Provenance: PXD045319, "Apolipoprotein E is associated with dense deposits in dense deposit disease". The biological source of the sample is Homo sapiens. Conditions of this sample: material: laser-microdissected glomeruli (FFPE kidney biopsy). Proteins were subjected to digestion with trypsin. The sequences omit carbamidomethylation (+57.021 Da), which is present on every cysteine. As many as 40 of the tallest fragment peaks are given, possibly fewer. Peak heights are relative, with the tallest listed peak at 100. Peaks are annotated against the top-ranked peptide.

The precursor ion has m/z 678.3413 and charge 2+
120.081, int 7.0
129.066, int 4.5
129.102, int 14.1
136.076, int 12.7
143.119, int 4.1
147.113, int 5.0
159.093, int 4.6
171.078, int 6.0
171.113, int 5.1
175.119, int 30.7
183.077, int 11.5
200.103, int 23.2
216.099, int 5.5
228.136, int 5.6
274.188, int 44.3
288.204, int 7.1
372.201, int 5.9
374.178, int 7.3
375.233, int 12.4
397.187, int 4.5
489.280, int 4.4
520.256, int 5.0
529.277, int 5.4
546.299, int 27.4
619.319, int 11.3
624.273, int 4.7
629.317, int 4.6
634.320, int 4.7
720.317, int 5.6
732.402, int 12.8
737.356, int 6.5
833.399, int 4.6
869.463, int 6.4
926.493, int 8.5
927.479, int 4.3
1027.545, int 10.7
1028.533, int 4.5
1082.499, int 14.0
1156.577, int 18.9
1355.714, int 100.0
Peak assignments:
- 175.12: y1
- 274.19: y2
- 520.26: y4
- 619.32: y5
- 732.40: y6
- 869.46: y7
- 926.49: y8
- 1027.55: y9
- 1156.58: y10
- 200.10: b2
- 624.27: b6
- 737.36: b7
- 1082.50: b10
- 634.32: y11-NH3^2
- 183.08: b2-NH3
- 720.32: b7-NH3
Match: AQETGHLVMDVR
Conf.: 0.99
Alternative assignments: none
Chemical formula: C56H94N18O19S; Calculated mass: 1354.6663 Da; Explained intensity: 45%; Bond coverage: 9 of 11; Protein match: LIM domain only protein 7 (LMO7, Q8WWI1); Species: Homo sapiens; Measured neutral mass: 1354.668 Da; Order not fixed by the main ion series: A1-Q2, M9-D10